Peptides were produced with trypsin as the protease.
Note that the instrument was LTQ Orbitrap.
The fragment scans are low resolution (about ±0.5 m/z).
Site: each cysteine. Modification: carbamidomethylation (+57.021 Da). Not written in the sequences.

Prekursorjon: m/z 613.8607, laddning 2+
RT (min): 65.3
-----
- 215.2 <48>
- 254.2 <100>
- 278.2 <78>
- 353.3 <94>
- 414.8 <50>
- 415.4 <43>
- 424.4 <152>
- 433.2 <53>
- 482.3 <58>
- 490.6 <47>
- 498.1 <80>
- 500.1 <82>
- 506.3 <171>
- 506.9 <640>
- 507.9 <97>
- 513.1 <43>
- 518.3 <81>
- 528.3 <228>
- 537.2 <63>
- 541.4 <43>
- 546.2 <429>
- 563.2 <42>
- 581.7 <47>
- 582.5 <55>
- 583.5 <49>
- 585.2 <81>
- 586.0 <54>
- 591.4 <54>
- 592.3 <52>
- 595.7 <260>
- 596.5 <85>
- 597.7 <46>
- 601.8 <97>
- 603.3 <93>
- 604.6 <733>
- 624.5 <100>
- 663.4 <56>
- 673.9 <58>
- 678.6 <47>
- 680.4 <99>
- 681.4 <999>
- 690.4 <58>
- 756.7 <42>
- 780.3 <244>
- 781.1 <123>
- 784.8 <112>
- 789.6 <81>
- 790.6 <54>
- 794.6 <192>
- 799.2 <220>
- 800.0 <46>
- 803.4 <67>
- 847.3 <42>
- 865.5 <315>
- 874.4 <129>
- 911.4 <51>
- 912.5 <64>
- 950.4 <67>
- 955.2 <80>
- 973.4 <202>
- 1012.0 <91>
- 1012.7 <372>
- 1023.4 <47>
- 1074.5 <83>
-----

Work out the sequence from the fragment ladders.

Precursor: m/z 613.8607; charge: 2+; neutral mass: 1225.707 Da.

y ladder, read from the C-terminal end, beginning with water plus a proton (19.018):
y 254.2: +235.2 = unidentified residues
y 353.3: +99.1 = V
y 424.4: +71.1 = A
y 537.2: +112.8 = L/I
y 624.5: +87.3 = S
y 681.4: +56.9 = G
y 794.6: +113.2 = L/I
y 865.5: +70.9 = A
y 1012.7: +147.2 = possibly F, or M(+15.99)
From the final y ion to the full peptide (MH+): 214.0 = a gap consistent with D + V, or L/I + T

The b ions, taken from the N-terminus, build up from a proton (1.007):
b2 215.2: +214.2 = a gap consistent with D + V, or L/I + T
b4 433.2: +218.0 = a gap consistent with A + F, or A + M(+15.99), or M + S
b5 546.2: +113.0 = L/I
b6 603.3: +57.1 = G
b7 690.4: +87.1 = S
b8 803.4: +113.0 = L/I
b9 874.4: +71.0 = A
b10 973.4: +99.0 = V
b11 1074.5: +101.1 = T
(MH+ - H2O) less the final b ion: 134.2 = unidentified residues

Result: [gap 214.2][gap 147.2]ALGSLAVT[gap 134.2], incomplete where a mass is shown. Each L may be isoleucine.

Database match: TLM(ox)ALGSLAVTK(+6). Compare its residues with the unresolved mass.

The gap of 214.2 is TL, calculated 214.132.
The gap of 147.2 is M(ox), calculated 147.035.
The gap of 134.2 is K(+6), calculated 134.115.
Total: 1225.705 Da calculated, 1225.707 Da from the precursor.

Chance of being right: 99%
Assignments: b2 215.2, y2 254.2, y3 353.3, b4-H2O 415.4, y4 424.4, b4 433.2, y10-H2O^2 498.1, y10^2 506.9, a5 518.3, b5-H2O 528.3, y5 537.2, b5 546.2, b6-H2O 585.2, b6 603.3, precursor-H2O^2 604.6, y6 624.5, y7-H2O 663.4, y7 681.4, b7 690.4, y8 794.6, b8 803.4, y9 865.5, b9 874.4, b10 973.4, y10 1012.7, b11 1074.5